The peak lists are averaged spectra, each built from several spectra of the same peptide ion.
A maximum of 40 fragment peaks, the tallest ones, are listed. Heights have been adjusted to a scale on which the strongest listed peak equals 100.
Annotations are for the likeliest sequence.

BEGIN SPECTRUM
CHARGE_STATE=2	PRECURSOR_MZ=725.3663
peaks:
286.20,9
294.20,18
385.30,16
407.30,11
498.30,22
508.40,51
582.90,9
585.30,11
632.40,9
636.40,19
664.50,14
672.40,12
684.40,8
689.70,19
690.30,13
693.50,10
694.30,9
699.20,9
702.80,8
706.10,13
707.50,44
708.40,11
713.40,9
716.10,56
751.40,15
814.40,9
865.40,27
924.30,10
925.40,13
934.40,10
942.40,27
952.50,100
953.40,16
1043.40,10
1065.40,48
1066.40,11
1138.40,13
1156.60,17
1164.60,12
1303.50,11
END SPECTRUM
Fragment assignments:
294.20: y2 +M[Oxidation]K
407.30: y3 +I
508.40: y4 +T
636.40: y6 +GA
751.40: y7 +D
865.40: y8 +N
952.50: y9 +S
1065.40: y10 +I
1164.60: y11 +V
582.90: y11++
632.40: y12++ +V
286.20: b3 +GEV
385.30: b4 +V
498.30: b5 +I
585.30: b6 +S
814.40: b8 +ND
942.40: b10 +GA
1043.40: b11 +T
1156.60: b12 +I
1303.50: b13 +M[Oxidation]
934.40: y9-H2O
925.40: b10-NH3
716.10: precursor-H2O++
953.40: y9 M+1
1066.40: y10 M+1
Assignment: GEVVISNDGATIM[Oxidation]K (prob. 0.99)
Formula: C60H104N16O23S | Calculated monoisotopic mass: 1448.7181 Da | Backbone bonds with an ion: 11 of 13 | Organism: Schizosaccharomyces pombe

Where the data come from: Sample origin: Schizosaccharomyces pombe. Which fragmentation method? CID. Fragment masses are of low resolution, good to about 0.5 m/z.